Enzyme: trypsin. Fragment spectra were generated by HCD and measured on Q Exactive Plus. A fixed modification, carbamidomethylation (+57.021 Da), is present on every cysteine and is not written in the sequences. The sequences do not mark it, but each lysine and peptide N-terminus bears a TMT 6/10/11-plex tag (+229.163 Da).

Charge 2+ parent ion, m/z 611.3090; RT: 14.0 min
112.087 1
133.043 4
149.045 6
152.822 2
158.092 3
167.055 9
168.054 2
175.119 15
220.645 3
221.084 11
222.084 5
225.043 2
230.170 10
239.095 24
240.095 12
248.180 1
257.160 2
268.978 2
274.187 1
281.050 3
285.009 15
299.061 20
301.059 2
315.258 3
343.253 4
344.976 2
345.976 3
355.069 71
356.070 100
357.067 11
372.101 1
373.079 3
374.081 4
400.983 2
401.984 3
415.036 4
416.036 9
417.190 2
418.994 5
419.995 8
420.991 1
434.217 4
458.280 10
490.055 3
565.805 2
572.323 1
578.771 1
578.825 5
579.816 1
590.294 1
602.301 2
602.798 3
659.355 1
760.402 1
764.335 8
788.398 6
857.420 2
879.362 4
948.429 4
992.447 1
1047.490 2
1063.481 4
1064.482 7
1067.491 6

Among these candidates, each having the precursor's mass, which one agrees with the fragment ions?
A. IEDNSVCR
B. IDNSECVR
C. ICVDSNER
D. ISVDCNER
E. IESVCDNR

B, i.e. IDNSECVR. Ion types: b and y; matched: 6 for A, 12 for B, 4 for C, 4 for D and 4 for E.

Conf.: confident, 99%
Fragment matches: y1 = 175.119 | y2 = 274.187 | y3 = 434.217 | y6 = 764.335 | y7 = 879.362 | b1 = 343.253 | b2 = 458.280 | b3 = 572.323 | b4 = 659.355 | b5 = 788.398 | b6 = 948.429 | b7 = 1047.490 | y1-17 = 158.092 | y2-17 = 257.160 | y3-17 = 417.190 | a1 = 315.258 | a5 = 760.402 | precursor-18^2 = 602.301 | precursor-17^2 = 602.798 | immonium R-17 = 112.087 | immonium C(cam) = 133.043 | intact tag = 230.170